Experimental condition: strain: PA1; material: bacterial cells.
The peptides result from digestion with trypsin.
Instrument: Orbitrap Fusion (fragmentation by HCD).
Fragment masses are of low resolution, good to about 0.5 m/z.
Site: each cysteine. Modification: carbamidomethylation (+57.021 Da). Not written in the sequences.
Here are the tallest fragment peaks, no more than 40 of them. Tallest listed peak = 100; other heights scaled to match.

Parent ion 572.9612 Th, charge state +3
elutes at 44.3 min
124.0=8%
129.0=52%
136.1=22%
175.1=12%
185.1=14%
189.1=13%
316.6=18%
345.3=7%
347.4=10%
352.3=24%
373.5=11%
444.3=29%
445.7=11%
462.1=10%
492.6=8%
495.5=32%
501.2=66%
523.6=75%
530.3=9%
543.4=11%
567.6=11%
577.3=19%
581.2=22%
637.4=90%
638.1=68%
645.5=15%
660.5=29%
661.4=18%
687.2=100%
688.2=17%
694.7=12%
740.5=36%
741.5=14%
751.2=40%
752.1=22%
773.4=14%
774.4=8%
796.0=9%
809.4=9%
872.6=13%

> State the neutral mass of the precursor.
Multiplying (m/z − 1.00728) by 3 gives a neutral mass of 1715.862 Da.

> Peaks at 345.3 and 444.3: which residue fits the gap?
That is a gap of 99.0, so it matches valine (V) (residue mass 99.1).

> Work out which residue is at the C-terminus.
Arginine [R].

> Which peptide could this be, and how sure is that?
SEKVIDVQDAWRDR
Confidence: 0.99

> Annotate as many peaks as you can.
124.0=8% ?
129.0=52% ?
136.1=22% ?
175.1=12% y1
185.1=14% ?
189.1=13% a2
316.6=18% y4 2+ or y7 3+
345.3=7% b3
347.4=10% ?
352.3=24% y5 2+
373.5=11% ?
444.3=29% b4
445.7=11% ?
462.1=10% ?
492.6=8% ?
495.5=32% ?
501.2=66% y12 3+
523.6=75% y8 2+
530.3=9% ?
543.4=11% b10 2+
567.6=11% ?
577.3=19% ?
581.2=22% y9 2+
637.4=90% y10 2+
638.1=68% ?
645.5=15% ?
660.5=29% ?
661.4=18% ?
687.2=100% y11 2+
688.2=17% ?
694.7=12% ?
740.5=36% ?
741.5=14% ?
751.2=40% y12 2+
752.1=22% ?
773.4=14% ?
774.4=8% ?
796.0=9% ?
809.4=9% ?
872.6=13% ?

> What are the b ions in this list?
b3, b4 and b10.

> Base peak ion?
For m/z 687.2, the assignment is y11 2+: the last 11 residues (VIDVQDAWRDR), charge 2+.